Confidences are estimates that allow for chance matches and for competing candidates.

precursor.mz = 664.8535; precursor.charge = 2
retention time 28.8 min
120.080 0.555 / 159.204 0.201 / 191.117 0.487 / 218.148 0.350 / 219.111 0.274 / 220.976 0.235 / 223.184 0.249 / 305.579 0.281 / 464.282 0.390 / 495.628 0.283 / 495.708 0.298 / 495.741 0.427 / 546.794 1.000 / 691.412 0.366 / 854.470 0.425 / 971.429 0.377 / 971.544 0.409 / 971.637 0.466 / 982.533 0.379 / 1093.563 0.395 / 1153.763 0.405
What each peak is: imm F at 120.080, a2 at 191.117, y2 at 218.148, b2 at 219.111, y4 at 464.282, y6 at 691.412, y7 at 854.470, y8 at 982.533, y9-NH3 at 1093.563
Peptide call: AFQQYNLFVAK [almost certain, 99%]
Mods: none; Calculated mass: 1327.6925 Da; Precursor mass error: -0.0 ppm; Share of listed intensity explained: 44%; Bonds covered: 6 of 10; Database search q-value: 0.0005; Precursor neutral mass: 1327.692 Da; Residues whose order the peaks leave open: A1-F2, N6-L7, F8-V9, A10-K11

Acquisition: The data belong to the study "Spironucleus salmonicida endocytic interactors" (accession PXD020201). Sample origin: Spironucleus salmonicida. Experimental condition: extract: native anti-HA co-immunoprecipitation eluate. Proteolytic enzyme: trypsin. The mass spectrometer used for acquisition was Orbitrap Fusion Lumos.